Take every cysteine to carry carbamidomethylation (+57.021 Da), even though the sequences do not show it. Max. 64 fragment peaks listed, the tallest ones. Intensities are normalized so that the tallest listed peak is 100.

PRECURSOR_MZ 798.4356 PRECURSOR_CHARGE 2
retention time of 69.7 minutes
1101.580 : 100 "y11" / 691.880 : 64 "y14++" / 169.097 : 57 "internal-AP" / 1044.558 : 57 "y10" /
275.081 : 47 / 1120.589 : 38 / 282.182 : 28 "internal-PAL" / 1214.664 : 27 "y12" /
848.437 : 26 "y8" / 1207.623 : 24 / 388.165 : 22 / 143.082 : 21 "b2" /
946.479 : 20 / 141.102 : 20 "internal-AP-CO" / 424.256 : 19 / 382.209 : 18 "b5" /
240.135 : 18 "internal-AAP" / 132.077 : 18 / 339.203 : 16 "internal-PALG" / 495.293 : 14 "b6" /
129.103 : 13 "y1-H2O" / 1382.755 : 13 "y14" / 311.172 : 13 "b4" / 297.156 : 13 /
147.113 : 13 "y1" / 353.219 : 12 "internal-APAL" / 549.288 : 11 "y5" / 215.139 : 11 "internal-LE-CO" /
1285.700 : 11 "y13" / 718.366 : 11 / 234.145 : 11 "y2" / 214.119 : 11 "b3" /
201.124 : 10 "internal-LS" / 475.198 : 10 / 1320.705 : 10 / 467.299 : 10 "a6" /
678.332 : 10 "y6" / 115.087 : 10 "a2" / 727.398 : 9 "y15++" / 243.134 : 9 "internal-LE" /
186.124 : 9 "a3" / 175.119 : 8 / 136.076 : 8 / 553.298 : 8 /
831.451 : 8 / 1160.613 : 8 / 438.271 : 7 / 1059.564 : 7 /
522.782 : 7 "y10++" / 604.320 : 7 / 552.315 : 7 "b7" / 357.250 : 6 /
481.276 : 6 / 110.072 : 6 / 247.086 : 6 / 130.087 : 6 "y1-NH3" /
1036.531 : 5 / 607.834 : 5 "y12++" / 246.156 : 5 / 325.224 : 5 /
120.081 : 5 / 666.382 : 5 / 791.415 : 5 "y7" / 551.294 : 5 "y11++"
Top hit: AAAPALGPVGLESDLSK (prob. 99%)
Modified residues: none; Monoisotopic mass: 1594.8566 Da; Precursor error: +0.0 ppm; Bond coverage: 12 of 16; Source protein: Rho GTPase-activating protein 27 (ARHGAP27, Q6ZUM4); Position in protein: 650-666; Order taken from the database: P8-V9, S13-L15

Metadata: Taxonomy: Homo sapiens. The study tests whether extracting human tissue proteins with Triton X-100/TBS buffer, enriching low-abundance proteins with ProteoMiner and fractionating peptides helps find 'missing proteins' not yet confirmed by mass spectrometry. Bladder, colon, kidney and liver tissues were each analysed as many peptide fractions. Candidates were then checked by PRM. Conditions of this sample: material: bladder tissue; method: LC-MS/MS, Q Exactive HF. For these spectra the fragmentation method was HCD.